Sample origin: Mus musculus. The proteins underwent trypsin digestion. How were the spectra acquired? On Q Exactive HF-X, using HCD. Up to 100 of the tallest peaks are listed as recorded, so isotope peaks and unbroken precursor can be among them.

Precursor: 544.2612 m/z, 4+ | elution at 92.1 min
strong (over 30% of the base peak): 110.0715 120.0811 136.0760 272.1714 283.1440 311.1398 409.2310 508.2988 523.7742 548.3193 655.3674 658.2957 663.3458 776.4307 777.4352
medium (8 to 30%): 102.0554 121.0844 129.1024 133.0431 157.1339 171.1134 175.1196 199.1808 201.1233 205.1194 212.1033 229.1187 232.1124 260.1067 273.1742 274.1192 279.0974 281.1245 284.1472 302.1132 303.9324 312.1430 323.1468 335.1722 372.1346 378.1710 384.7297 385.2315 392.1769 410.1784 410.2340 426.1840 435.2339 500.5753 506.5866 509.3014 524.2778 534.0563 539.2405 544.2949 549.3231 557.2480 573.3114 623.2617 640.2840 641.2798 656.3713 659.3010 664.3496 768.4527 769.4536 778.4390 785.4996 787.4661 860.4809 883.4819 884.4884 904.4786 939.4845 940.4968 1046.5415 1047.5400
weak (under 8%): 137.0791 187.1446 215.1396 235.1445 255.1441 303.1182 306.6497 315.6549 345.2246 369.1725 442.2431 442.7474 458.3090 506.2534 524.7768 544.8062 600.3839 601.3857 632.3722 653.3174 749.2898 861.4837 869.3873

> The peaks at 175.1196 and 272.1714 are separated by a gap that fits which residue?
Observed 97.0518, residue mass 97.0528, matched to proline (P).

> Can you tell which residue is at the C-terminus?
That is arginine (R).

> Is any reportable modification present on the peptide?
Yes, as follows: carbamidomethylation on C9.

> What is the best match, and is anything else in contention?
ANHSFTPNC[Carbamidomethyl]VYDLFVHPR
Chance of being right: 0.99

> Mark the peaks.
- y1, 175.1196
- y2, 272.1714
- y3, 409.2310
- y3 2+, 205.1194
- y4, 508.2988
- y5, 655.3674
- y6, 768.4527
- y6 2+, 384.7297
- y7, 883.4819
- y7 2+, 442.2431
- y8, 1046.5415
- y8 2+, 523.7742
- y9 2+, 573.3114
- y10 2+, 653.3174
- y12 3+, 506.2534
- b3, 323.1468
- b4, 410.1784
- b5, 557.2480
- b6, 658.2957
- b8, 869.3873
- y2-NH3, 255.1441
- b5-H2O, 539.2405
- b6-H2O, 640.2840
- b7-H2O 2+, 369.1725
- int. DL-CO, 201.1233
- int. PN, 212.1033
- int. DL, 229.1187
- int. C[Carbamidomethyl]V-CO, 232.1124
- int. C[Carbamidomethyl]V, 260.1067
- int. YD, 279.0974
- int. PNC[Carbamidomethyl], 372.1346
- int. PNC[Carbamidomethyl]VYD, 749.2898
- H immonium, 110.0715
- F immonium, 120.0811
- C(cam) immonium, 133.0431
- Y immonium, 136.0760
- F immonium isotope, 121.0844
- Y immonium isotope, 137.0791
- y2 isotope, 273.1742
- y6 2+ isotope, 385.2315
- y3 isotope, 410.2340
- y7 2+ isotope, 442.7474
- y12 3+ isotope, 506.5866
- y4 isotope, 509.3014
- y8 2+ isotope, 524.2778
- y8 2+ 2nd isotope, 524.7768
- y5 isotope, 656.3713
- b6 isotope, 659.3010
- y6 isotope, 769.4536
- y7 isotope, 884.4884
- y8 isotope, 1047.5400
Further peaks fit a co-eluting peptide: FYLDLYPR/2 at m/z 543.79, with b2 311.1398, y3 435.2339, y4 548.3193, y5 663.3458, y6 776.4307